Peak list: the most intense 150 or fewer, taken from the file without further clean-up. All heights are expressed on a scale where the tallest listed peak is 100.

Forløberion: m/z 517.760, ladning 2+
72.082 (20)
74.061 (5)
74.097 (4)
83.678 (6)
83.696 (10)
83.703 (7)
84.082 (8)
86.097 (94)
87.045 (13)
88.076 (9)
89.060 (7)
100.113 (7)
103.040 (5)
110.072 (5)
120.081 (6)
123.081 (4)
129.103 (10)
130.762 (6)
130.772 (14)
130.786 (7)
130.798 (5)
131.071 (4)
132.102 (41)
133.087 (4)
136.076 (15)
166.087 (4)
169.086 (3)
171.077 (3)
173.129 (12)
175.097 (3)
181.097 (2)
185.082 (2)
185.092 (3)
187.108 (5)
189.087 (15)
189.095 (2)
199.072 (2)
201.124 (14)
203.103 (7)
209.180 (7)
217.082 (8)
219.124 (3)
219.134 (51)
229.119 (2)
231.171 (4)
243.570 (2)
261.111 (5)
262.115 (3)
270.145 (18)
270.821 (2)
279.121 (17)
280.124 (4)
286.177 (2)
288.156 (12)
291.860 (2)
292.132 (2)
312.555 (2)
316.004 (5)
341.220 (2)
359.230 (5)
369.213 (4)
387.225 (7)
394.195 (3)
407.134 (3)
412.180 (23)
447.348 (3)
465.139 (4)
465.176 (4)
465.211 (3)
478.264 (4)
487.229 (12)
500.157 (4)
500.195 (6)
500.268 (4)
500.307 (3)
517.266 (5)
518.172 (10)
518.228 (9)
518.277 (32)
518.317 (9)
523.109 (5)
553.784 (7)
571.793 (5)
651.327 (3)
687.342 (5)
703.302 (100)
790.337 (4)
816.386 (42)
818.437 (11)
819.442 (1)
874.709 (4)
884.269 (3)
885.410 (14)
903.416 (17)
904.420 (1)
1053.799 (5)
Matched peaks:
- 132.102: y1+
- 219.134: y2+
- 818.437: y7+
- 217.082: b2+
- 487.229: b4+
- 703.302: b6+
- 816.386: b7+
- 903.416: b8+
- 201.124: y2-H2O+
- 199.072: b2-H2O+
- 885.410: b8-H2O+
- 189.087: a2+
- 229.119: int(DI)
- 74.061: immonium T
- 86.097: immonium L/I
- 819.442: y7+ 13C
- 904.420: b8+ 13C
Hits: {"SENRTDISL": "98%"}
Modifications: none
Formula: C41H71N13O18
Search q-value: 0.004
From protein: Chromodomain-helicase-DNA-binding protein 8 (CHD8, Q9HCK8)
Species: Homo sapiens
Neutral mass: 1033.505 Da
Stretches of unproven order: S1-E2, N3-R4, T5-D6

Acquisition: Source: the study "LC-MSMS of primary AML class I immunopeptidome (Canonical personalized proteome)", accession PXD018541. Material from Homo sapiens was analysed. The sample: material: leukemic blasts; clinical group: acute myeloid leukemia; extract: MHC class I peptides. Undigested sample; no protease applied. Instrument for these spectra: Q Exactive HF.